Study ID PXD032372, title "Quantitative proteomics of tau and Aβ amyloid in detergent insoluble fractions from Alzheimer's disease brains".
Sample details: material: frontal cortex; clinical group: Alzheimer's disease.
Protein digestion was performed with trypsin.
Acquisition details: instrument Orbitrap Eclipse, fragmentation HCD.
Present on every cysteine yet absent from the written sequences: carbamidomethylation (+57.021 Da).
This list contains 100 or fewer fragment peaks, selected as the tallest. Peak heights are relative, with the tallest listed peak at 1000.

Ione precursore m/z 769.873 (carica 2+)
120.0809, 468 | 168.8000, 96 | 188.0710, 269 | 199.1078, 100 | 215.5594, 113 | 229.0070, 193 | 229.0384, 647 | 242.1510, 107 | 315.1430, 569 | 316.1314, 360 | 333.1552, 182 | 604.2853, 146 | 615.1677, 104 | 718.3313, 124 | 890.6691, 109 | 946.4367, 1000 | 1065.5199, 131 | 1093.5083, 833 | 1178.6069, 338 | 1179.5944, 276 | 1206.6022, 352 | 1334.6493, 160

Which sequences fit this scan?
GRFQDNLDFIQW
Confidence in the match: 99%

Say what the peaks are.
333.1552 → y2 +QW
604.2853 → b5
718.3313 → b6 +N
946.4367 → b8 +LD
1093.5083 → b9 +F
1206.6022 → b10 +I
1334.6493 → b11 +Q
315.1430 → y2-H2O
316.1314 → y2-NH3
1065.5199 → a9
242.1510 → int IQ
120.0809 → Imm-F

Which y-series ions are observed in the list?
y2.

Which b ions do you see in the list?
b5, b6, b8, b9, b10 and b11.

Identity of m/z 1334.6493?
At m/z 1334.6493: b11, corresponding to the first 11 residues (GRFQDNLDFIQ), charge 1+.